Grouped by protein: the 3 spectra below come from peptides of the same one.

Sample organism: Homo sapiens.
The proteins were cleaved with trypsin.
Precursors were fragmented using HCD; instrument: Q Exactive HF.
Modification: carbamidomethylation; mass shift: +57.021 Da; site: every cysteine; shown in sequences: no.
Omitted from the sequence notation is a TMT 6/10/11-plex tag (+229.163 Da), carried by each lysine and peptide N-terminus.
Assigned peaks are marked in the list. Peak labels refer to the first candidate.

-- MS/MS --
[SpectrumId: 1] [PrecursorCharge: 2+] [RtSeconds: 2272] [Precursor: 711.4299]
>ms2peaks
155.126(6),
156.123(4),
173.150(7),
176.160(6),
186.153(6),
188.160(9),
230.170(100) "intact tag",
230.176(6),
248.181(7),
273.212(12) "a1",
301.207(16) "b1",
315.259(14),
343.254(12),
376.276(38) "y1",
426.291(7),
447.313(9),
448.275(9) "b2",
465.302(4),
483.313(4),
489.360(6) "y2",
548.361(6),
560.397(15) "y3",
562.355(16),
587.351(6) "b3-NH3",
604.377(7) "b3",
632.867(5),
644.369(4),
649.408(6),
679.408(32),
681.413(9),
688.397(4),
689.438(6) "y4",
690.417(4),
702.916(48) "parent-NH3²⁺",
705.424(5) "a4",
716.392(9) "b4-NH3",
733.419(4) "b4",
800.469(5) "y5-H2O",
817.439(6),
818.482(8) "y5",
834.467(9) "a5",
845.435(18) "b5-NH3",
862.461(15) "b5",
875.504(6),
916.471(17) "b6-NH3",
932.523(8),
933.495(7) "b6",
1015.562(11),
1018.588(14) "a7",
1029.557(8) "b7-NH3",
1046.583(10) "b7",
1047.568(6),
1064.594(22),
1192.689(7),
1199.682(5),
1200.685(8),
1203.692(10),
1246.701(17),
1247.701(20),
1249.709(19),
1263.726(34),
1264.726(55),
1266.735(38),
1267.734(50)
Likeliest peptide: AFREEAIK
Conf.: 99%

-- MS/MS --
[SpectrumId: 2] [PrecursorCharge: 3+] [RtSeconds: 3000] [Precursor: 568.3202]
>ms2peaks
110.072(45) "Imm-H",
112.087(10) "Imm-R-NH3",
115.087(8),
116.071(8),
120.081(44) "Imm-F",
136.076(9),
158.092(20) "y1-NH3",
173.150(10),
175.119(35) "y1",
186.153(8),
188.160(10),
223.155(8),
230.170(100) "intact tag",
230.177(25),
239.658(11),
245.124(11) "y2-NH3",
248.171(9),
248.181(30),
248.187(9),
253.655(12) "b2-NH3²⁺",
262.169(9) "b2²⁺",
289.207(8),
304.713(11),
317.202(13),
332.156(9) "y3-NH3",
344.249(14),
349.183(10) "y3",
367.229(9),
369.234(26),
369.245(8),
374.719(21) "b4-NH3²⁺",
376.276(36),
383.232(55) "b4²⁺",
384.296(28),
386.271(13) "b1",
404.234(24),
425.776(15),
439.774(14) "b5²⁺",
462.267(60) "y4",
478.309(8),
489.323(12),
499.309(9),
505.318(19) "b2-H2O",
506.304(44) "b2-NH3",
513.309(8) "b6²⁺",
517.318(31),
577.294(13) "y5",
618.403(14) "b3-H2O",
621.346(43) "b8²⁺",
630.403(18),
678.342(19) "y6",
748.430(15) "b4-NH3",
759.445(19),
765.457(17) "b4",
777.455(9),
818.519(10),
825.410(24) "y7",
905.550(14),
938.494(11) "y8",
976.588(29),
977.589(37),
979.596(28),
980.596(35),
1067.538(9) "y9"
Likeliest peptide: RHIEIFTDLSSR
Conf.: 99%

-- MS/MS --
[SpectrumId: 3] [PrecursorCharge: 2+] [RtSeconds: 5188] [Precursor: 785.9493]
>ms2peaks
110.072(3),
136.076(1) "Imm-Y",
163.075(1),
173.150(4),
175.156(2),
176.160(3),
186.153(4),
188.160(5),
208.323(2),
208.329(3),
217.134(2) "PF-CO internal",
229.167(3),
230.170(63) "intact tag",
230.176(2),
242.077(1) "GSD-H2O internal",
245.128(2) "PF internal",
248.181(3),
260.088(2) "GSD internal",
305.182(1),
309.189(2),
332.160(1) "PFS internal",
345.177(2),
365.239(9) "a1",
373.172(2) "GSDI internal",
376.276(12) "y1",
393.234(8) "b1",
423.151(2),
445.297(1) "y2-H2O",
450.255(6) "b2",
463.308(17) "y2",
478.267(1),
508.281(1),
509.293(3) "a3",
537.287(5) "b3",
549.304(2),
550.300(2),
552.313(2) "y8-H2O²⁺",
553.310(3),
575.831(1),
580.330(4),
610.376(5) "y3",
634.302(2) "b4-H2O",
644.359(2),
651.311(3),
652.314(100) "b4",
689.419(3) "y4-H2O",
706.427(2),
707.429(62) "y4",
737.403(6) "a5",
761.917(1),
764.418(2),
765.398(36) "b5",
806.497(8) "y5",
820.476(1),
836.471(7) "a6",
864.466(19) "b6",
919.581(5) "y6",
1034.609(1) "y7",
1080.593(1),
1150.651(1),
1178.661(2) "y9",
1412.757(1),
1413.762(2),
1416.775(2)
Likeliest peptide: YGSDIVPFSK
Conf.: 99%

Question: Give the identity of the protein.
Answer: X-ray repair cross-complementing protein 5 (XRCC5, P13010).

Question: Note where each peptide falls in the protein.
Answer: RHIEIFTDLSSR (130-141), YGSDIVPFSK (316-325), AFREEAIK (641-648).

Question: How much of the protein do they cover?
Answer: The protein has 732 residues and they cover 30 of them (4%).